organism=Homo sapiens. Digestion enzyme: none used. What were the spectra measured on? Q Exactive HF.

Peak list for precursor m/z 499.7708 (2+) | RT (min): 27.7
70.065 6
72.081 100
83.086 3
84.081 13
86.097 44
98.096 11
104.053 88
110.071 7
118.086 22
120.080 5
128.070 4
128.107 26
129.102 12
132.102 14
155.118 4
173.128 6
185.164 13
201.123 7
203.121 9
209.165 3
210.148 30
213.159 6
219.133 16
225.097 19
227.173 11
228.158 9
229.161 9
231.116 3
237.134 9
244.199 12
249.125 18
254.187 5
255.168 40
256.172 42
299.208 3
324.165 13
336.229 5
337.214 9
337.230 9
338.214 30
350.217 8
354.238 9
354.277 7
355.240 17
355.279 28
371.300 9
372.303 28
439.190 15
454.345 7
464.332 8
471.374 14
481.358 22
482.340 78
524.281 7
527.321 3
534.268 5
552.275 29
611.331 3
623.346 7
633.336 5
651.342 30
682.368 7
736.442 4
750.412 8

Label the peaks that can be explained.
118.086 y1+; 249.125 y2+; 225.097 b2+; 324.165 b3+; 439.190 b4+; 552.275 b5+; 651.342 b6+; 750.412 b7+; 231.116 y2-H2O+; 534.268 b5-H2O+; 633.336 b6-H2O+; 524.281 a5+; 623.346 a6+; 72.081 imm(V); 86.097 imm(L/I); 104.053 imm(M); 110.071 imm(H)

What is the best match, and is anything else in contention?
{"SHVDLVVMV": "almost certain, 99%"}